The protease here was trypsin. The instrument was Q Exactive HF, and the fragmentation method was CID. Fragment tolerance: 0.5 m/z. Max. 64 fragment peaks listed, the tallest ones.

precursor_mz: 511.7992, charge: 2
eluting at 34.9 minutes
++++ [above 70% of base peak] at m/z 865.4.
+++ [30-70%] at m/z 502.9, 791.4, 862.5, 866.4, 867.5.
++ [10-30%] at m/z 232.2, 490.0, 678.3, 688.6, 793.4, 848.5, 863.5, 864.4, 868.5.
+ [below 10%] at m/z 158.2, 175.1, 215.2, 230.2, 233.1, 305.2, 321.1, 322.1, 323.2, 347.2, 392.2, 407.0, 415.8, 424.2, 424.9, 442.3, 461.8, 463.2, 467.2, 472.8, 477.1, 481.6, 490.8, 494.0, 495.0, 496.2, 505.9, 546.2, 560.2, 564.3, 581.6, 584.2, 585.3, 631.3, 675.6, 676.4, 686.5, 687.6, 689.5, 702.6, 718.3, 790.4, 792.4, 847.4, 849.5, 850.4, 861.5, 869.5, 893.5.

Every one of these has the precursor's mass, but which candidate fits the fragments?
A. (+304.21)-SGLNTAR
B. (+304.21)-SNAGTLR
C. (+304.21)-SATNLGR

C

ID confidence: 98%
Fragment ions: 158.2 y1-NH3, 175.1 y1, 215.2 y2-NH3, 232.2 y2, 392.2 b1, 442.3 y4-NH3, 463.2 b2, 502.9 parent-H2O 2+, 564.3 b3, 631.3 y6, 678.3 b4, 791.4 b5, 792.4 b5 M+1, 848.5 b6, 849.5 b6 M+1